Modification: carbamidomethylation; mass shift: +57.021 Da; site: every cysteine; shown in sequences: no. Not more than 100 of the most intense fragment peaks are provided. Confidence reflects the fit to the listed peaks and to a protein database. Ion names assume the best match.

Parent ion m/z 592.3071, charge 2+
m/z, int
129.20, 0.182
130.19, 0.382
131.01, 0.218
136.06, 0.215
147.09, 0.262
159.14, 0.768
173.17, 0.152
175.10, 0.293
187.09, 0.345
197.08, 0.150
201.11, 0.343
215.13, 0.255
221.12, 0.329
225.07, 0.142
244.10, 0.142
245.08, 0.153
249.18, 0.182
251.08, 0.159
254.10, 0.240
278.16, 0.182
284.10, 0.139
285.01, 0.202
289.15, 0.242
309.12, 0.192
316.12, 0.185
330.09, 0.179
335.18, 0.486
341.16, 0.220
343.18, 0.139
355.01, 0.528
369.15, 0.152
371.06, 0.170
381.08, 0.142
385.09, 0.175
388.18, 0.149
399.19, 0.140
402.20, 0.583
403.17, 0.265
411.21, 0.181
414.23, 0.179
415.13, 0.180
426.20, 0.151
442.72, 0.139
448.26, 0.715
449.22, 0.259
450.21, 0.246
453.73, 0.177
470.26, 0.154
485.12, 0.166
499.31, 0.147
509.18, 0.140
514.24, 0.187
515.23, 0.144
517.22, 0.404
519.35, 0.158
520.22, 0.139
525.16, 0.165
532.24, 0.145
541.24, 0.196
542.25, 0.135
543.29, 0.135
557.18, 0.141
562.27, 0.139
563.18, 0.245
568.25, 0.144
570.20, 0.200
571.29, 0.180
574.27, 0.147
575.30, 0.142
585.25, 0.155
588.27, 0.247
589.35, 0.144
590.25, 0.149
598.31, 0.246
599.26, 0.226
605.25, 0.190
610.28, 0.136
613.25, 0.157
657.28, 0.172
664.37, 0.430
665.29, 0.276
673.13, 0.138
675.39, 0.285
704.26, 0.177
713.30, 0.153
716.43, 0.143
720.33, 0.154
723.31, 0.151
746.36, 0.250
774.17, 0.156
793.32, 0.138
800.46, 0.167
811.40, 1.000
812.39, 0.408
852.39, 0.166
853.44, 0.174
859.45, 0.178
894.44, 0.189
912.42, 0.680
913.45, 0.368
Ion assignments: 147.09 [y(1) +K], 278.16 [y(2) +M], 335.18 [y(3) +G], 448.26 [y(4) +I], 664.37 [y(6) +TD], 811.40 [y(7) +F], 912.42 [y(8) +T], 159.14 [b(2) +AS], 894.44 [y(8)-H2O], 254.10 [b(3)-H2O], 244.10 [a(3)], 449.22 [y(4) isotope], 812.39 [y(7) isotope], 913.45 [y(8) isotope]
Peptide call: ASLTFTDIGMK (99%)
Modified residues: none; Formula: C52H86N12O17S; Calculated mass: 1182.5955 Da; Error: +3.5 ppm; Stretches of unproven order: A1-S2, T6-D7

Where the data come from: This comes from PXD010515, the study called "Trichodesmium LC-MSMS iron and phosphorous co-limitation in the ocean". The sample was taken from Trichodesmium erythraeum IMS101. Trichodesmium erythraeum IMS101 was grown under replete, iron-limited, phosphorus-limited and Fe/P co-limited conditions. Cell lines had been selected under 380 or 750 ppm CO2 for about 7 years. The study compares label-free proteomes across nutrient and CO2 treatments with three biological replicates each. Recorded for this sample: strain: IMS101. The digesting enzyme was trypsin. Spectra from Orbitrap Fusion. Fragment masses are of low resolution, good to about 0.5 m/z.